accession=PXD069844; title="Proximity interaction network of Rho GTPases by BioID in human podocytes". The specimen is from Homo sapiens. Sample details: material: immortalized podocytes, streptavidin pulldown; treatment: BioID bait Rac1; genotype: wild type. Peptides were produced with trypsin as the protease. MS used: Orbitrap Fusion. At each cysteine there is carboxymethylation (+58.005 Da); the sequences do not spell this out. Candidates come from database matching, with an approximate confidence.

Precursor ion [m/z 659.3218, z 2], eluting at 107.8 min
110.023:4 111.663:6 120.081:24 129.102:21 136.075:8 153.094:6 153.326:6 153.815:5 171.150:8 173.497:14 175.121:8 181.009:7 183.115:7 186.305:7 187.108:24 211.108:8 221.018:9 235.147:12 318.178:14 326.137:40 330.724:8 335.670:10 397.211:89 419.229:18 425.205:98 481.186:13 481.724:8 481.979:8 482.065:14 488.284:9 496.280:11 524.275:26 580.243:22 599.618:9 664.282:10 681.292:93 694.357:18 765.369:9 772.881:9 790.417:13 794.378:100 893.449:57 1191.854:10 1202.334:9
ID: (-17.03)-QVDVVITCTGNK
Assignment confidence: 99%
PTMs: cyclisation to pyroglutamate on the N-terminus; Theoretical neutral mass: 1316.6282 Da; Mass error: +0.6 ppm; Protein: S-adenosylhomocysteine hydrolase-like protein 1 (AHCYL1, O43865); Residues: 366-377; Neutral mass: 1316.629 Da
Peak assignments: 318.18 y3 +GNK | 419.23 y4 +T | 580.24 y5 +C | 681.29 y6 +T | 794.38 y7 +I | 893.45 y8 +V | 211.11 b2 +(-17.03)-QV | 326.14 b3 +D | 425.21 b4 +V | 524.28 b5 +V | 129.10 y1-H2O | 183.12 a2 | 397.21 a4 | 496.28 a5